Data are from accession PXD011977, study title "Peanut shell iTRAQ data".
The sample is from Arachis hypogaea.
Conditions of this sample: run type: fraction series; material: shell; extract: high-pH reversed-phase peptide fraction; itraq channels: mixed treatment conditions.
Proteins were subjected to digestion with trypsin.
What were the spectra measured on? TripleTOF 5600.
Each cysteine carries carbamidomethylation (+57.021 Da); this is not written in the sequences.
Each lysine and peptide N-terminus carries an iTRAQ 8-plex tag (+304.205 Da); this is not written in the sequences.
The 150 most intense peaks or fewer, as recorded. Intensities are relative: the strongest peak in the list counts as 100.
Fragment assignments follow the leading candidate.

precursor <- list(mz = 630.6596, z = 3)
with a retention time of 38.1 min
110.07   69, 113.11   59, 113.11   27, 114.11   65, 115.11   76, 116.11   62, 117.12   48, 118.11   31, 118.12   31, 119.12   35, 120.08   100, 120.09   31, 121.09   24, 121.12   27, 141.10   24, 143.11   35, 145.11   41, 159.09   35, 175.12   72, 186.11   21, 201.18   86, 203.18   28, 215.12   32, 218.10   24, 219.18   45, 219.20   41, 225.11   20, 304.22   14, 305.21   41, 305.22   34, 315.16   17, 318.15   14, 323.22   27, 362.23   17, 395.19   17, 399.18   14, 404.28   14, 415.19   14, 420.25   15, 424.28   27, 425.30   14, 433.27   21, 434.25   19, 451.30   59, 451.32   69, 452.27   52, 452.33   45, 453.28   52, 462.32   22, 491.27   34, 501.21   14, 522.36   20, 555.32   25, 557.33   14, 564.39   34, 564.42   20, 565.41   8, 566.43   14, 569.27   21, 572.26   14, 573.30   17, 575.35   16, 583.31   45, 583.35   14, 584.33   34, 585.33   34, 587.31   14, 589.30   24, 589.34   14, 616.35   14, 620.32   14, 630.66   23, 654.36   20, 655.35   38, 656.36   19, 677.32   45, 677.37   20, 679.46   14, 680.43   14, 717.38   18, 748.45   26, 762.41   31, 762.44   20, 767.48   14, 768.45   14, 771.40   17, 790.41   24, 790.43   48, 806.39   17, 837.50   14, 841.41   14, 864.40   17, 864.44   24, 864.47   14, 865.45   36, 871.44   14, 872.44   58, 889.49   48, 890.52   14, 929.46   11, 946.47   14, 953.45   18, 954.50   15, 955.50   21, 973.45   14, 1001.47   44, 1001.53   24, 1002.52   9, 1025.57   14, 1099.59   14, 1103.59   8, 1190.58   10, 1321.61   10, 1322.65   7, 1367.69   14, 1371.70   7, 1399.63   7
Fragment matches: y1 = 175.12, y4 = 589.30, y5 = 717.38, y6 = 864.44, b1 = 362.23, b2 = 491.27, b3 = 620.32, b5 = 790.43, b6 = 889.49, b8++ = 587.31, imm. H = 110.07, imm. W = 159.09, reporter = 113.11, reporter = 113.11, reporter = 114.11, reporter = 115.11, reporter = 116.11, reporter = 117.12, reporter = 118.11, reporter = 118.12, reporter = 119.12
Suggested sequence: GEEGLVHFQWLDR [near certain]
Precursor error: -8.9 ppm
Share of listed intensity explained: 27%
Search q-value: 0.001
Species: Arachis hypogaea
Precursor neutral mass: 1888.957 Da